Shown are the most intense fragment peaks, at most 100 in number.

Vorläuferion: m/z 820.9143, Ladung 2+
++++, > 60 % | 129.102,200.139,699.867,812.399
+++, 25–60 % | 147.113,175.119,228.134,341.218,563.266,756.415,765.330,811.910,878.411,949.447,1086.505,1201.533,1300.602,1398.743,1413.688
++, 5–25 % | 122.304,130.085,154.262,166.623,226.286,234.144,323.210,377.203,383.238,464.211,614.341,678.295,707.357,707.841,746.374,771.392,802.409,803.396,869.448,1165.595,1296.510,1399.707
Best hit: QVIVDHALSN[Deamidated]GETEK, 90%
Modifications: deamidation on N10
Calculated mass: 1639.8053 Da
Error: +5.3 ppm
Neutral mass: 1639.814 Da
Residues the ladder does not order: Q1-V2, G11-E12, T13-E14
Assignments: 812.40 = parent-NH3++, 129.10 = y1-H2O+, 200.14 = a2+, 563.27 = y5+, 811.91 = parent-H2O++, 228.13 = b2+, 1086.51 = y10+, 878.41 = y8+, 147.11 = y1+, 765.33 = y7+, 1300.60 = y12+, 1201.53 = y11+, 949.45 = y9+, 341.22 = b3+, 1413.69 = y13+, 678.30 = y6+, 377.20 = y3+, 323.21 = b3-H2O+, 130.09 = y1-NH3+

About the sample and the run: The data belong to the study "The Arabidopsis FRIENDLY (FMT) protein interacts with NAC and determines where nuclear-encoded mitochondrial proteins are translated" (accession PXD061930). The sample was obtained from Arabidopsis thaliana. Recorded for this sample: material: seedlings; time: 8 days growth, 6 h biotin labelling; medium: liquid medium; extract: streptavidin-purified biotinylated proteins, on-bead trypsin digest. Digestion enzyme: trypsin. MS used: Q Exactive Plus.